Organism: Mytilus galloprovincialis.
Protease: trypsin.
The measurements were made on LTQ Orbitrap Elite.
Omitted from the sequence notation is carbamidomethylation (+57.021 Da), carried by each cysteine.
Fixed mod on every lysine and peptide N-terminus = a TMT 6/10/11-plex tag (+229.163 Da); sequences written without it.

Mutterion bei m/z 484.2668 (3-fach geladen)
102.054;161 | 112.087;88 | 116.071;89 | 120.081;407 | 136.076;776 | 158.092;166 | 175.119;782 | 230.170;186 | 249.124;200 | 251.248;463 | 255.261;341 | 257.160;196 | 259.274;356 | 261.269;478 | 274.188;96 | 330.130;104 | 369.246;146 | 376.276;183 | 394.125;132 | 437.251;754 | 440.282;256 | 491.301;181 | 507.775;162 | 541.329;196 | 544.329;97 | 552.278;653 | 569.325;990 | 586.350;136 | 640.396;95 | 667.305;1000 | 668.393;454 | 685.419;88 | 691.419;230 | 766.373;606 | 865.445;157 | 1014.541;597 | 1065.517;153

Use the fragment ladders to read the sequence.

Neutral precursor mass: 1449.779 Da, from m/z 484.2668 at charge 3+.

Stepping through the y ions from the C-terminus, beginning from water plus a proton (19.018):
y1 175.119: +156.101 = R
y2 274.188: +99.069 = V
y3 437.251: +163.063 = Y
y4 552.278: +115.027 = D
y5 667.305: +115.027 = D
y6 766.373: +99.068 = V
y7 865.445: +99.072 = V
y9 1065.517: +200.072 = possibly A + E (order not shown)
Remainder from the last y ion to MH+: 385.27 = R with the terminal +229.16

b ladder, read from the N-terminal end, beginning with a proton (1.007):
b(n) 586.350: +585.343 = an open gap
b(n) 685.419: +99.069 = V
b(n) 1014.541: +329.122 = an open gap
What remains between the final b ion and the whole peptide (MH+, less water)? 418.23 = an open gap

The steps fix R{200.072}VVDDYVR, where a mass stands for residues that they leave open.

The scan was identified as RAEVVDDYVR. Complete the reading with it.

200.072: AE, 200.080 by calculation
Total: 1449.778 Da calculated, 1449.779 Da from the precursor.

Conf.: 99%
Peak labels: {"y5": 667.305, "b3-NH3": 569.325, "y1": 175.119, "Y immonium": 136.076, "y3": 437.251, "y4": 552.278, "y6": 766.373, "b7": 1014.541, "b4-NH3": 668.393, "b2-NH3": 440.282, "y2-NH3": 257.160, "tag ion": 230.170, "y1-NH3": 158.092, "b7^2": 507.775, "E immonium": 102.054, "y7": 865.445, "y9": 1065.517, "b3": 586.350, "int(DDY)": 394.125, "int(VDD)": 330.130, "y2": 274.188, "b4": 685.419, "R-NH3 immonium": 112.087}